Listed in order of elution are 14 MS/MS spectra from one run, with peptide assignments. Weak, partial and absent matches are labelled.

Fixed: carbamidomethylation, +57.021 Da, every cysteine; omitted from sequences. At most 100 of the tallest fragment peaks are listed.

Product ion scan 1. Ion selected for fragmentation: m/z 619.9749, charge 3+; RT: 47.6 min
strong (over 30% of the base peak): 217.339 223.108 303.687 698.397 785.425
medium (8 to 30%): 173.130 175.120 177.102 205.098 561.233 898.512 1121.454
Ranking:
- FGDSVTTDHISPAGNIAR | fairly confident
Mods: none
Measured neutral mass: 1856.903 Da
Order taken from the database: F1-G2, D3-H9, P12-A17
Ions assigned:
| m/z | ion |
|---|---|
| 175.120 | y1 |
| 698.397 | y7 |
| 785.425 | y8 |
| 898.512 | y9 |
| 205.098 | b2 |
| 177.102 | a2 |

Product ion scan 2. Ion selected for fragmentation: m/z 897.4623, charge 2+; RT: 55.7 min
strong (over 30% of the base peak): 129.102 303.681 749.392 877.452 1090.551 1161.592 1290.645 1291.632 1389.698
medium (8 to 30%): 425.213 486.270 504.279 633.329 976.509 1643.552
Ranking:
- EFKVEANVGAPQVSYR | confident
Mods: none
Measured neutral mass: 1792.910 Da
Order taken from the database: E1-K3, G9-A10, P11-V13, S14-R16
Ions assigned:
| m/z | ion |
|---|---|
| 425.213 | y3 |
| 749.392 | y6 |
| 877.452 | y8 |
| 976.509 | y9 |
| 1090.551 | y10 |
| 1161.592 | y11 |
| 1290.645 | y12 |
| 1389.698 | y13 |
| 504.279 | b4 |
| 633.329 | b5 |
| 486.270 | b4-H2O |

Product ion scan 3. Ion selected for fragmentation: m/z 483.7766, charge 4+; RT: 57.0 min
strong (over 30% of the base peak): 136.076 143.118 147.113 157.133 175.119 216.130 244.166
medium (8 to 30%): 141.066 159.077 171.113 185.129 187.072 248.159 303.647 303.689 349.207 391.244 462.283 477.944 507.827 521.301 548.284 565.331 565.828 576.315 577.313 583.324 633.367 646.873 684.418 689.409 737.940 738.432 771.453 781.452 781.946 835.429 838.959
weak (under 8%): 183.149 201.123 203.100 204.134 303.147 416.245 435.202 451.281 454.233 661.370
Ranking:
- AIADSPIKREELFITTK | confident
Mods: none
Measured neutral mass: 1931.077 Da
Order taken from the database: A1-I2, I7-F13
Ions assigned:
| m/z | ion |
|---|---|
| 147.113 | y1 |
| 248.159 | y2 |
| 349.207 | y3 |
| 462.283 | y4 |
| 689.409 | y11 2+ |
| 737.940 | y12 2+ |
| 781.452 | y13 2+ |
| 521.301 | y13 3+ |
| 838.959 | y14 2+ |
| 583.324 | y15 3+ |
| 185.129 | b2 |
| 157.133 | a2 |
Looks chimeric with: YRDLISSLGLRR (3+, m/z 483.62): y1 175.119, b3 435.202, b4 548.284, b5 661.370, b7 835.429

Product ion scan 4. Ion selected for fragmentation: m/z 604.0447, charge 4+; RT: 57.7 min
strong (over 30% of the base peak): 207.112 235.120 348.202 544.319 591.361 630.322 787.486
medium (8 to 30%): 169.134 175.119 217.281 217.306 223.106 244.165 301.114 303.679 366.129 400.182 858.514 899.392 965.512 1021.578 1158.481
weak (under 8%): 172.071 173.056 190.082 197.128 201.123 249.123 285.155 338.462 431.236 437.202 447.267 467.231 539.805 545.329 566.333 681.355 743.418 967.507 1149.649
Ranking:
- AYDGDKGPNTGGMGAYAPVPHLPK | fairly confident
Mods: none
Measured neutral mass: 2412.150 Da
Order taken from the database: A1-M13, G14-A15, P18-V19, P20-L22, P23-K24
Ions assigned:
| m/z | ion |
|---|---|
| 244.165 | y2 |
| 591.361 | y5 |
| 787.486 | y7 |
| 858.514 | y8 |
| 1021.578 | y9 |
| 1149.649 | y11 |
| 207.112 | a2 |
| 348.202 | int PHL |
| 431.236 | int PVPH |

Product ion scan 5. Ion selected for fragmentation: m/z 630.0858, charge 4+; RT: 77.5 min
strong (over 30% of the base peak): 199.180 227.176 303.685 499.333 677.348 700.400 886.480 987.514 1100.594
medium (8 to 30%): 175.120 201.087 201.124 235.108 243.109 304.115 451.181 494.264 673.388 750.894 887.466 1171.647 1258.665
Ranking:
- IIFSTDLQVNQSALTGESNPVRK | fairly confident
Mods: none
Measured neutral mass: 2516.314 Da
Order taken from the database: F3-D6, L7-V9, N10-Q11, G16-E17, S18-N19, P20-K23
Ions assigned:
| m/z | ion |
|---|---|
| 499.333 | y4 |
| 700.400 | y6 |
| 886.480 | y8 |
| 987.514 | y9 |
| 494.264 | y9 2+ |
| 1100.594 | y10 |
| 1171.647 | y11 |
| 1258.665 | y12 |
| 750.894 | y14 2+ |
| 227.176 | b2 |
| 677.348 | b6 |
| 199.180 | a2 |
| 235.108 | int FS |
| 243.109 | int NQ |
| 304.115 | int STD |
| 451.181 | int FSTD |

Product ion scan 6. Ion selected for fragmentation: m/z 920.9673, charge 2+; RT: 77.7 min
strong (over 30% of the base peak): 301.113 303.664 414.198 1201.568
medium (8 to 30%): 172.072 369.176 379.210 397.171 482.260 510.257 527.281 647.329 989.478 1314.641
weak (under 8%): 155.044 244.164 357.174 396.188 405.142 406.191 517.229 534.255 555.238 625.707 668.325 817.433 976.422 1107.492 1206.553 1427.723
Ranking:
- GNELIIPDGDAVIQSGDK | confident
Mods: none
Measured neutral mass: 1839.920 Da
Order taken from the database: G1-N2, P7-D8, G9-D10, A11-V12, S15-K18
Ions assigned:
| m/z | ion |
|---|---|
| 406.191 | y4 |
| 534.255 | y5 |
| 647.329 | y6 |
| 817.433 | y8 |
| 989.478 | y10 |
| 1201.568 | y12 |
| 1314.641 | y13 |
| 1427.723 | y14 |
| 172.072 | b2 |
| 301.113 | b3 |
| 414.198 | b4 |
| 527.281 | b5 |
| 517.229 | y5-NH3 |
| 155.044 | b2-NH3 |
| 396.188 | b4-H2O |
| 397.171 | b4-NH3 |
| 510.257 | b5-NH3 |
| 357.174 | int NEL |
| 555.238 | int PDGDAV |

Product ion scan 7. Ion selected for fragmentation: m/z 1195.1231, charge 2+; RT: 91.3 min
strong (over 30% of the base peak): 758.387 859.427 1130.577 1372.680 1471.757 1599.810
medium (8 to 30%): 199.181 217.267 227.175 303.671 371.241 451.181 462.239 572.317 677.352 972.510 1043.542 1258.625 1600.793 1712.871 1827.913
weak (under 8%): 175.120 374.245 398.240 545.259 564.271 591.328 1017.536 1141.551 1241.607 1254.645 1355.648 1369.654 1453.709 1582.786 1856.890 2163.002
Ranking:
- IIFSTDLQVNQSALTGESNPVR | confident
Mods: none
Measured neutral mass: 2388.232 Da
Order taken from the database: S4-T5, G16-E17, S18-N19, P20-V21
Ions assigned:
| m/z | ion |
|---|---|
| 175.120 | y1 |
| 371.241 | y3 |
| 572.317 | y5 |
| 758.387 | y7 |
| 859.427 | y8 |
| 972.510 | y9 |
| 1043.542 | y10 |
| 1130.577 | y11 |
| 1258.625 | y12 |
| 1372.680 | y13 |
| 1471.757 | y14 |
| 1599.810 | y15 |
| 1712.871 | y16 |
| 1827.913 | y17 |
| 227.175 | b2 |
| 374.245 | b3 |
| 677.352 | b6 |
| 1241.607 | y12-NH3 |
| 1355.648 | y13-NH3 |
| 1582.786 | y15-NH3 |
| 199.181 | a2 |
| 451.181 | int FSTD |

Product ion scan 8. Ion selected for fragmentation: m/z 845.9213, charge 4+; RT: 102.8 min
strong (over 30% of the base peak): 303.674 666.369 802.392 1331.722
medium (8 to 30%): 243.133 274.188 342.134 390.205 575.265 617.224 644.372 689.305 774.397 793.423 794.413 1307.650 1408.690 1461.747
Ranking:
- SHHNVGGLPEDM(+15.99)QFELIEPLNTLFKDEVR | tentative
Measured neutral mass: 3379.656 Da
Ions assigned:
| m/z | ion |
|---|---|
| 274.188 | y2 |
| 793.423 | y6 |
| 1331.722 | y11 |
| 666.369 | y11 2+ |
| 575.265 | b5 |
| 689.305 | b7 |
| 802.392 | b8 |
| 774.397 | a8 |
| 243.133 | int EL |
| 617.224 | int PEDM(+15.99)Q |

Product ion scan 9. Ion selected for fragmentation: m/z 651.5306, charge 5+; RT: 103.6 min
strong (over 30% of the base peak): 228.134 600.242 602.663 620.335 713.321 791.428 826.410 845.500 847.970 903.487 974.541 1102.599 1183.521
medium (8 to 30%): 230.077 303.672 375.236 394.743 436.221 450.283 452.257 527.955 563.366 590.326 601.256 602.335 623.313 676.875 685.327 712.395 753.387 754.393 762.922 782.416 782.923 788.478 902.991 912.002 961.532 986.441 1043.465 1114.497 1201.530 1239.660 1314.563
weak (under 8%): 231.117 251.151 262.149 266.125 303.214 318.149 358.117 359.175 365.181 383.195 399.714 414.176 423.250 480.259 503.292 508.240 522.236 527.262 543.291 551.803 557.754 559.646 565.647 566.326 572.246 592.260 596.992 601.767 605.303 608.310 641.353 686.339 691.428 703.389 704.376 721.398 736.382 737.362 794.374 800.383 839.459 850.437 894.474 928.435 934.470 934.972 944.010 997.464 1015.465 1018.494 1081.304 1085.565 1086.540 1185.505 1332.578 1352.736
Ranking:
- DAFEHILCGASMVQIGTALHQEGPQIFKR | confident
Mods: only the fixed ones
Measured neutral mass: 3252.617 Da
Order taken from the database: D1-H5, K28-R29
Ions assigned:
| m/z | ion |
|---|---|
| 303.214 | y2 |
| 450.283 | y3 |
| 563.366 | y4 |
| 691.428 | y5 |
| 788.478 | y6 |
| 394.743 | y6 2+ |
| 845.500 | y7 |
| 423.250 | y7 2+ |
| 974.541 | y8 |
| 1102.599 | y9 |
| 551.803 | y9 2+ |
| 1239.660 | y10 |
| 620.335 | y10 2+ |
| 1352.736 | y11 |
| 676.875 | y11 2+ |
| 712.395 | y12 2+ |
| 762.922 | y13 2+ |
| 791.428 | y14 2+ |
| 527.955 | y14 3+ |
| 847.970 | y15 2+ |
| 565.647 | y15 3+ |
| 912.002 | y16 2+ |
| 961.532 | y17 2+ |
| 641.353 | y17 3+ |
| 600.242 | b5 |
| 713.321 | b6 |
| 826.410 | b7 |
| 986.441 | b8 |
| 1043.465 | b9 |
| 522.236 | b9 2+ |
| 1114.497 | b10 |
| 557.754 | b10 2+ |
| 1201.530 | b11 |
| 1332.578 | b12 |
| 1085.565 | y9-NH3 |
| 543.291 | y9-NH3 2+ |
| 703.389 | y12-H2O 2+ |
| 782.416 | y14-H2O 2+ |
| 782.923 | y14-NH3 2+ |
| 839.459 | y15-NH3 2+ |
| 902.991 | y16-H2O 2+ |
| 903.487 | y16-NH3 2+ |
| 1183.521 | b11-H2O |
| 592.260 | b11-H2O 2+ |
| 1314.563 | b12-H2O |
| 572.246 | a5 |
| 685.327 | a6 |
| 1015.465 | a9 |
| 228.134 | int VQ |
| 231.117 | int MV |
| 251.151 | int HI |
| 266.125 | int HQ |
| 318.149 | int SMV |
| 359.175 | int MVQ |
| 414.176 | int FEH |
| 527.262 | int FEHI |

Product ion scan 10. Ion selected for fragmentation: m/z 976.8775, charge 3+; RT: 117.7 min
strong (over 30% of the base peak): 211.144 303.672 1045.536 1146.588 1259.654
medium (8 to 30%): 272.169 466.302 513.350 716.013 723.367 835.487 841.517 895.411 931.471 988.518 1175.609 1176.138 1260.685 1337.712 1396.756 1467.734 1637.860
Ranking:
- AALPLIKEELVNGIAHITGGGFIENVPR | fairly confident
Mods: none
Measured neutral mass: 2927.611 Da
Order taken from the database: A1-L5, K7-N12, G13-A15, G20-V26, P27-R28
Ions assigned:
| m/z | ion |
|---|---|
| 272.169 | y2 |
| 988.518 | y9 |
| 1045.536 | y10 |
| 1146.588 | y11 |
| 1259.654 | y12 |
| 1396.756 | y13 |
| 1637.860 | y16 |
| 1175.609 | y22 2+ |
| 466.302 | b5 |
| 835.487 | b16 2+ |
| 211.144 | int LP |

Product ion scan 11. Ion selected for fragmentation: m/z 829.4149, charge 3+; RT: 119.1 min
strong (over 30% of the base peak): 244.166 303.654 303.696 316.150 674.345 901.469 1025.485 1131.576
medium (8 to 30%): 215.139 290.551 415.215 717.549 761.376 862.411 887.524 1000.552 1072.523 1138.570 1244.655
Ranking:
- ELDSSELNLAYIIYTSGSTGQPK | fairly confident
Mods: none
Measured neutral mass: 2485.223 Da
Order taken from the database: E1-I12, Y14-T15, G17-Q21, P22-K23
Ions assigned:
| m/z | ion |
|---|---|
| 244.166 | y2 |
| 674.345 | y7 |
| 761.376 | y8 |
| 1025.485 | y10 |
| 1138.570 | y11 |
| 215.139 | a2 |
Looks chimeric with: SDIVLMVLNAEEGIR (2+, m/z 829.94): b3 316.150, b4 415.215, y8 901.469, y10 1131.576, y11 1244.655

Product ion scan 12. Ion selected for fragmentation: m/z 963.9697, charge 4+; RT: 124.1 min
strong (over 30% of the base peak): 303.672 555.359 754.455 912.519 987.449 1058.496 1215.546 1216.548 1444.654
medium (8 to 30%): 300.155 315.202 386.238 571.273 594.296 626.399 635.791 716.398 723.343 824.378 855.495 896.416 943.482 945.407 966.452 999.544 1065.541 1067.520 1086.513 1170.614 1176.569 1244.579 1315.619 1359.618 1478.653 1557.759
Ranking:
- KAAEESEEALTEALTGADMVFITAGM(+15.99)GGGSGTGAAPVIAR | tentative
- KAAEESEEALTEALTGADM(+15.99)VFITAGMGGGSGTGAAPVIAR | tentative
Measured neutral mass: 3851.850 Da
Ions assigned for the first candidate:
| m/z | ion |
|---|---|
| 555.359 | y5 |
| 626.399 | y6 |
| 754.455 | y8 |
| 855.495 | y9 |
| 912.519 | y10 |
| 999.544 | y11 |
| 1170.614 | y14 |
| 723.343 | y17 2+ |
| 896.416 | y37 4+ |
| 945.407 | b9 |
| 1058.496 | b10 |
| 1359.618 | b13 |
| 1067.520 | y23-H2O 2+ |
| 571.273 | b11-H2O 2+ |
| 635.791 | b12-H2O 2+ |

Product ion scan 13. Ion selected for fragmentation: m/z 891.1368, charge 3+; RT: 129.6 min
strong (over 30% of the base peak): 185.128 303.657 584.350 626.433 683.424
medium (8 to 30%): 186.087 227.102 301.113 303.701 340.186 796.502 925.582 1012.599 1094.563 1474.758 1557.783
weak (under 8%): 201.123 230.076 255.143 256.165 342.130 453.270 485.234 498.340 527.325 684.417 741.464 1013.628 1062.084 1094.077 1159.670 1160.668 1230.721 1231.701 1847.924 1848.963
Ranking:
- ALANDPEILLM(+15.99)DEAFSALDPLIRK | fairly confident
Mods: oxidation on M11
Measured neutral mass: 2670.389 Da
Order taken from the database: A1-L2, N4-D5, P6-E13, A17-L18, P20-K24
Ions assigned:
| m/z | ion |
|---|---|
| 626.433 | y5 |
| 741.464 | y6 |
| 925.582 | y8 |
| 1012.599 | y9 |
| 1159.670 | y10 |
| 1230.721 | y11 |
| 1094.077 | y19 2+ |
| 185.128 | b2 |
| 256.165 | b3 |
| 485.234 | b5 |
| 1062.084 | y19-CH4SO 2+ |
| 186.087 | int AN |
| 227.102 | int PE |
| 230.076 | int ND |
| 301.113 | int AND |
| 340.186 | int PEI |
| 342.130 | int DPE |
| 453.270 | int PEIL |
| 1160.668 | y10 13C |

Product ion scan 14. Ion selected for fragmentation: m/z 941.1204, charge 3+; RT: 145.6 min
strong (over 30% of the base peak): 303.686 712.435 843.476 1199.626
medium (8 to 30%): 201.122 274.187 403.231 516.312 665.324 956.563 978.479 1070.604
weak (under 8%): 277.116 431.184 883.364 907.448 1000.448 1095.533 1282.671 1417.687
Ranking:
- EATGNDALEVFEQAM(+15.99)ENIMPVLEVR | fairly confident
Mods: oxidation on M15
Measured neutral mass: 2820.339 Da
Order taken from the database: E1-V10, F11-M15, P20-V21, V24-R25
Ions assigned:
| m/z | ion |
|---|---|
| 274.187 | y2 |
| 403.231 | y3 |
| 516.312 | y4 |
| 712.435 | y6 |
| 843.476 | y7 |
| 956.563 | y8 |
| 1070.604 | y9 |
| 1199.626 | y10 |
| 1000.448 | b10 |
| 665.324 | y11-NH3 2+ |
| 883.364 | b9-H2O |
| 277.116 | int FE |

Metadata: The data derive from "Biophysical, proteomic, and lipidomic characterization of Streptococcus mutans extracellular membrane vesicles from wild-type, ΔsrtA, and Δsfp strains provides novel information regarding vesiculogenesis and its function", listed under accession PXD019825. Sample from Streptococcus mutans serotype C. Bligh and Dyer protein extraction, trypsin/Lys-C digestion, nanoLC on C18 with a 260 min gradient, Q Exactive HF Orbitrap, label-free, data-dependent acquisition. The protein sample was treated with trypsin for digestion. For these measurements the instrument was Q Exactive HF.